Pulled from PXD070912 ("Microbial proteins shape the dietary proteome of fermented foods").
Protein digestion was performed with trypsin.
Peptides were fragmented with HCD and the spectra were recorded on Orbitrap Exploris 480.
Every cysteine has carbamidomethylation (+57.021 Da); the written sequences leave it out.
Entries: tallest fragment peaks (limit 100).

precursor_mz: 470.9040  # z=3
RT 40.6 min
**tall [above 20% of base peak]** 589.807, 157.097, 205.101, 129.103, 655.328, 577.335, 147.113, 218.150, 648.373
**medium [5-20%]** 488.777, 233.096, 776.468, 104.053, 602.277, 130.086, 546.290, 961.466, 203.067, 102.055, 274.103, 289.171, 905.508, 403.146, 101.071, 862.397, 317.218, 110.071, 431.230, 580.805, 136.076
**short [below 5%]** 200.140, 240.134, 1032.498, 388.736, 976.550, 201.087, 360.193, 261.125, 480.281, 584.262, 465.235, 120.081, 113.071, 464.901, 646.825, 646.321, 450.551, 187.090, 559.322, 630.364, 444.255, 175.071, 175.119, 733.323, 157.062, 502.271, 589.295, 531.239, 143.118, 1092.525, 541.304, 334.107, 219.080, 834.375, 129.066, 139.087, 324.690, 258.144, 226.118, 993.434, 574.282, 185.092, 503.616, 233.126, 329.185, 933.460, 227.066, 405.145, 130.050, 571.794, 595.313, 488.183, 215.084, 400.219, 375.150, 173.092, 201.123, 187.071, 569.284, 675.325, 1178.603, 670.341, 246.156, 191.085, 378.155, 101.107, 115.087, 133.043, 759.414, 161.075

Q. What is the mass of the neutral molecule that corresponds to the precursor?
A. Applying (m/z − 1.00728) × 3 yields 1409.690 Da.

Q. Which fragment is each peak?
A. y1 +K (147.11), y2 +A (218.15), y3 +V (317.22), y4 +Y (480.28), y5 +P (577.34), y5^2 (289.17), y6 +A (648.37), y6^2 (324.69), y7 +K (776.47), y7^2 (388.74), y8 +E (905.51), y9 +A (976.55), y9^2 (488.78), y10^2 +D (546.29), y11 +S (1178.60), y11^2 (589.81), y12^2 +M (655.33), b2 +TM (233.10), b8 (834.38), y1-H2O (129.10), y1-NH3 (130.09), y2-H2O (200.14), y2-NH3 (201.12), y8-H2O^2 (444.26), y11-H2O^2 (580.81), y12-H2O^2 (646.32), b2-H2O (215.08), b5-H2O (488.18), a2 (205.10), p-H2O^3 (464.90), internal AE-CO (173.09), internal SD-CO (175.07), internal DA (187.07), internal MS-CO (191.09), internal AE (201.09), internal SD (203.07), internal MS (219.08), internal EK-H2O (240.13), internal EK (258.14), internal PY (261.13), internal SDA (274.10), internal MSD (334.11), internal PYV (360.19), internal AEKA (400.22), internal SDAE (403.15), internal MSDA (405.15), internal APYV (431.23), Imm-K (101.11), Imm-E (102.06), Imm-M (104.05), Imm-Y (136.08), p-H2O^3 isotope (465.24), y12-H2O^2 isotope (646.83)

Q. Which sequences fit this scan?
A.
#1 TMSDAEKAPYVAK 99%

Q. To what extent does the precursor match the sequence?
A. That is an error of +2.9 ppm, since the calculated m/z is 470.9026.

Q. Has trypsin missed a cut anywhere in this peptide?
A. missed=1; after K7.

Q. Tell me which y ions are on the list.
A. y1, y2, y3, y4, y5, y6, y7, y8, y9, y10, y11 and y12.

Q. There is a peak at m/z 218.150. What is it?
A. The signal at m/z 218.150 is annotated y2: the last 2 residues (AK), charge 1+.